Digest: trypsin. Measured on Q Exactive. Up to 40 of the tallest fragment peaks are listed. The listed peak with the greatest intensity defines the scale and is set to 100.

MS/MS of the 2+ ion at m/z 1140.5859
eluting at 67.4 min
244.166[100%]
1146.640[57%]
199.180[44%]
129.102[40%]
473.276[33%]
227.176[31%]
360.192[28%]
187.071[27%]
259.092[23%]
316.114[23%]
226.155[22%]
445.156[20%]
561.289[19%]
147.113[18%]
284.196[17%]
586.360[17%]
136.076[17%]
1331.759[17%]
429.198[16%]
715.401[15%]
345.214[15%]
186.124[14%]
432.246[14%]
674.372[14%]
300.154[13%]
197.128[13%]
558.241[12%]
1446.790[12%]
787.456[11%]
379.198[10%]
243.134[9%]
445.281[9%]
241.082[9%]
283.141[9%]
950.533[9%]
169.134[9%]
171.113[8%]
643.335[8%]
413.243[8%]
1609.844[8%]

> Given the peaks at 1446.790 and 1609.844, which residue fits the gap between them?
Measured gap 163.054 versus residue mass 163.063: a match to tyrosine (Y).

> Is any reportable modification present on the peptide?
Nope.

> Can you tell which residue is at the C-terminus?
K, lysine.

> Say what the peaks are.
y1-H2O (129.102); imm. Y (136.076); y1 (147.113); int PV-CO (169.134); int LG (171.113); int GK (186.124); int GE (187.071); int PV (197.128); a2 (199.180); y2-H2O (226.155); b2 (227.176); int EE-H2O (241.082); int IE (243.134); y2 (244.166); int EE (259.092); b3 (284.196); int LGE (300.154); int GEE (316.114); y3 (345.214); int PVY (360.192); b4 (413.243); int LGEE (429.198); y4 (432.246); int GEEE (445.156); int PVYL (473.276); y5 (561.289); int PVYLI (586.360); y6 (674.372); int PVYLIE (715.401); y7 (787.456); y10 (1146.640); y12 (1331.759); y13 (1446.790); y14 (1609.844)

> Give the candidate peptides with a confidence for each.
ILGEEEYDGKPVYLIESTPK (confidence 0.99)

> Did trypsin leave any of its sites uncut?
No site was missed.

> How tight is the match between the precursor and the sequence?
With a calculated m/z of 1140.5859, the error comes to 0.0 ppm.

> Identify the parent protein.
Uncharacterized protein TP-0789 domain-containing protein (TDE_0468, Q73QH5), residues 147 to 166.

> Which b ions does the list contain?
b2, b3 and b4.